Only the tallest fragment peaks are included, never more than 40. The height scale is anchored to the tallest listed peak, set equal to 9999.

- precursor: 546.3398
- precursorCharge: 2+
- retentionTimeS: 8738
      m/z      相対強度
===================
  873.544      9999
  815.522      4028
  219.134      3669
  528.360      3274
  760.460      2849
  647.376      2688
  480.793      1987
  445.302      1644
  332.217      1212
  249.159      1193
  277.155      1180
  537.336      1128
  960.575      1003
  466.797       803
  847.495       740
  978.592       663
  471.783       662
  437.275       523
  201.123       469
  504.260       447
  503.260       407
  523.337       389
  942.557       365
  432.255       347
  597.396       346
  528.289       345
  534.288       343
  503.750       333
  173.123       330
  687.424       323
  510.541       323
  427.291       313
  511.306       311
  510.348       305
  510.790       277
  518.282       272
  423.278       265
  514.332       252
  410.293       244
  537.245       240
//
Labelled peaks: 219.134 is y2+ +SL, 332.217 is y3+ +I, 445.302 is y4+ +L, 687.424 is y6+ +EL, 815.522 is y7+ +K, 978.592 is y8+ +Y, 277.155 is b2+ +IY, 534.288 is b4+ +KE, 647.376 is b5+ +L, 760.460 is b6+ +L, 873.544 is b7+ +I, 437.275 is b7++, 960.575 is b8+ +S, 480.793 is b8++, 201.123 is y2-H2O+, 427.291 is y4-H2O+, 942.557 is b8-H2O+, 471.783 is b8-H2O++, 249.159 is a2+, 537.336 is p-H2O++
Proposed peptide: IYKELLISL (prob. 0.99)
Mods: none; Chemical formula: C53H90N10O14; Explained intensity: 78%; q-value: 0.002; Protein match: Dolichyl-diphosphooligosaccharide--protein glycosyltransferase subunit TMEM258 (TMEM258, P61165); Location: 50-58

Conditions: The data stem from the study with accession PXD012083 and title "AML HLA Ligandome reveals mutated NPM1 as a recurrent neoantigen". This sample is of Homo sapiens origin. Experimental condition: material: peripheral blood mononuclear cells; clinical group: acute myeloid leukemia; extract: HLA-bound peptides (immunoprecipitation). The peptides went into the measurement without being digested by a protease. Fragmentation was done with CID.